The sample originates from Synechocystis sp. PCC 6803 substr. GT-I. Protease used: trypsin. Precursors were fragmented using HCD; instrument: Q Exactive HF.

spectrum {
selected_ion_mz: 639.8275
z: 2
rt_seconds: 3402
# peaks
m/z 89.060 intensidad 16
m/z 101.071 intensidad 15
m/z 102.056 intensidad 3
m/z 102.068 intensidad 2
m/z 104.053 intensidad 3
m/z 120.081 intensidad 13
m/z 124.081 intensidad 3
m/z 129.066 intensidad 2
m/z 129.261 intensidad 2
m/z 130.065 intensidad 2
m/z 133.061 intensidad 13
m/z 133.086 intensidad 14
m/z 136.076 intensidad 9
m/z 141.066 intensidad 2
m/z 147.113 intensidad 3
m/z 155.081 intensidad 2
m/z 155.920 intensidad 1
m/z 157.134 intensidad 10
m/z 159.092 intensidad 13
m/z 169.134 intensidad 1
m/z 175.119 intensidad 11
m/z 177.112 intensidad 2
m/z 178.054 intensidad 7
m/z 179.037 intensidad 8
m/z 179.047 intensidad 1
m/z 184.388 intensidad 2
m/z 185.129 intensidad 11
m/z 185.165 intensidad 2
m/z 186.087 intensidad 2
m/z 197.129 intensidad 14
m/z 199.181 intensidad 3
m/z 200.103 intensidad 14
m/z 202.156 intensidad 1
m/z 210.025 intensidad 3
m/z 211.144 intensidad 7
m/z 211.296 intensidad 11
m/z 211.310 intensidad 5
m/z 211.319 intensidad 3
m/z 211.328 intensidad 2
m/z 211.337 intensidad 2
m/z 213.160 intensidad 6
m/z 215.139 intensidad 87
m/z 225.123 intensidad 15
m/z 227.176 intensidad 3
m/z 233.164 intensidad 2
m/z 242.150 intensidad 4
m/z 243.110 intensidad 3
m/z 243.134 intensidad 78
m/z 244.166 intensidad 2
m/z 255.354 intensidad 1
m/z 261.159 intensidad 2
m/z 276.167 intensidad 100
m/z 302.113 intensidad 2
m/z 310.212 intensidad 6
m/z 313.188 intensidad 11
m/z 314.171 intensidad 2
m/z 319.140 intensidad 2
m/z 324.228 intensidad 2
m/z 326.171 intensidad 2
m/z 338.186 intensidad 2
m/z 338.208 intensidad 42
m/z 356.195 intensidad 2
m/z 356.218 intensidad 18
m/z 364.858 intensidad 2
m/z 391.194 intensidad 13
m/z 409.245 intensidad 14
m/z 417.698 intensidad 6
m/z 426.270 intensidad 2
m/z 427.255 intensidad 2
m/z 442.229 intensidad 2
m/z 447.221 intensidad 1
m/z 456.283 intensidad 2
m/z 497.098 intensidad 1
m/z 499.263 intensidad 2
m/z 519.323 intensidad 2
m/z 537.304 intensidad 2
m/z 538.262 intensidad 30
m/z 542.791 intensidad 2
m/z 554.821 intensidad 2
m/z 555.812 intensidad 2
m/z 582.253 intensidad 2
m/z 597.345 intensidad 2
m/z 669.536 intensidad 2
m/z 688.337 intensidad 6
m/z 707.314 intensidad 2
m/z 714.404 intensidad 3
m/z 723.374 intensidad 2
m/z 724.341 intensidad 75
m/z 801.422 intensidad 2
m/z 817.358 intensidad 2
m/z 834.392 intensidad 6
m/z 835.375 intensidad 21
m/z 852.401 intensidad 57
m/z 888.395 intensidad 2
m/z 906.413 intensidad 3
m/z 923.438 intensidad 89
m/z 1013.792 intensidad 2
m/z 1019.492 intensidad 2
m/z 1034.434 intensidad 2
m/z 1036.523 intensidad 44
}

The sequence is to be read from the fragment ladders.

Neutral mass 1277.640 Da (precursor m/z 639.8275, 2+).

The y ions, taken from the C-terminus, build up from water plus a proton (19.018):
y1 175.119: +156.101 = R
y2 276.167: +101.048 = T
y3 391.194: +115.027 = tentatively D
y4 538.262: +147.068 = F
y5 724.341: +186.079 = W
y6 852.401: +128.060 = Q
y7 923.438: +71.037 = A
y8 1036.523: +113.085 = L/I
Remaining mass between the last y ion and MH+: 242.12 = possibly E + L/I, or K + N (order not shown)

For the b series, read from the N-terminus and start from a proton (1.007):
b2 243.134: +242.127 = possibly E + L/I, or K + N (order not shown)
b3 356.218: +113.084 = L/I
b4 427.255: +71.037 = A

So far the sequence reads (242.127 Da)LAQWF(115.027 Da)TR, with masses in place of the unread parts. L = Leu or Ile.

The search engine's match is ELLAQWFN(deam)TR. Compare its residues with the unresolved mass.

The gap of 242.127 is EL, calculated 242.127.
The gap of 115.027 is N(deam), calculated 115.027.
The peptide's calculated mass is 1277.640 Da.

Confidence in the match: secure, 99%
Explained peaks: Q immonium (101.071) | a1 (102.056) | F immonium (120.081) | int LA-CO (157.134) | W immonium (159.092) | y1 (175.119) | int LA (185.129) | int LL-CO (199.181) | int AQ (200.103) | a2 (215.139) | b2-H2O (225.123) | int LL (227.176) | b2 (243.134) | y2 (276.167) | int LAQ (313.188) | b3-H2O (338.208) | b3 (356.218) | y3 (391.194) | b4-H2O (409.245) | y6-H2O++ (417.698) | int LLAQ (426.270) | b4 (427.255) | int LAQW (499.263) | b5-H2O (537.304) | y4 (538.262) | y5-NH3 (707.314) | y5 (724.341) | y6-H2O (834.392) | y6-NH3 (835.375) | y6 (852.401) | y7-NH3 (906.413) | y7 (923.438) | y8-NH3 (1019.492) | y8 (1036.523)